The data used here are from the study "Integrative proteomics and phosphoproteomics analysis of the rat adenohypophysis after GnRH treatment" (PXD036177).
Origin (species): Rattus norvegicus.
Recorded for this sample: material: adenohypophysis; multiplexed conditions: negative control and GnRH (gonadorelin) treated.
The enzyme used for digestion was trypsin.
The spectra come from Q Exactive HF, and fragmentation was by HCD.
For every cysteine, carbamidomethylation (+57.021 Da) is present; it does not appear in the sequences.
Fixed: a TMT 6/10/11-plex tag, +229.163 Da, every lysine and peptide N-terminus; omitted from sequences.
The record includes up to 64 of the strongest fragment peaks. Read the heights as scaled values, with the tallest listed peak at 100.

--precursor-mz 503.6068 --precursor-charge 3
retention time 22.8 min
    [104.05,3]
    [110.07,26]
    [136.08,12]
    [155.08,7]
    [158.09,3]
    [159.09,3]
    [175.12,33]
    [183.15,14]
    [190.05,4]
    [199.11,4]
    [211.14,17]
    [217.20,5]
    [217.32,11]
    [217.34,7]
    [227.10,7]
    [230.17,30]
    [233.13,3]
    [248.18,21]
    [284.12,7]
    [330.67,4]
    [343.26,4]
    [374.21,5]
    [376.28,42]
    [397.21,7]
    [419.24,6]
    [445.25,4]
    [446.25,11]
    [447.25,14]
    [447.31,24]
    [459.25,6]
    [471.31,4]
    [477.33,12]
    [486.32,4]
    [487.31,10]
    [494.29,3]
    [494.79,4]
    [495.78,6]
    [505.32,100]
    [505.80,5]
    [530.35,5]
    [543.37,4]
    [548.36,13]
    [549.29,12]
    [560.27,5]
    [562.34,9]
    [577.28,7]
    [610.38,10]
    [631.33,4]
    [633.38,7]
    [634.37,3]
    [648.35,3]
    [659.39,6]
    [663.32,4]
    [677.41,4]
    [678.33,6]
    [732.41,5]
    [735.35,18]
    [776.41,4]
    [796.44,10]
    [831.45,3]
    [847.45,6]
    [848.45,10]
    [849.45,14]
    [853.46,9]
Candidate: TDMTGPEATK (99%)
Formula: C58[13C]8H111N13[15N]2O22S
Calculated monoisotopic mass: 1507.7958 Da
Precursor error: +1.8 ppm
Explained intensity: 26%
Bonds covered: 8 of 9
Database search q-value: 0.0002
Neutral mass: 1507.799 Da
Fragment annotation: [(376.28, "y1"), (477.33, "y2"), (548.36, "y3"), (677.41, "y4"), (446.25, "b2"), (577.28, "b3"), (678.33, "b4"), (735.35, "b5"), (530.35, "y3-H2O"), (659.39, "y4-H2O"), (549.29, "a3"), (284.12, "int(GPE)"), (104.05, "imm. M"), (230.17, "cleaved tag")]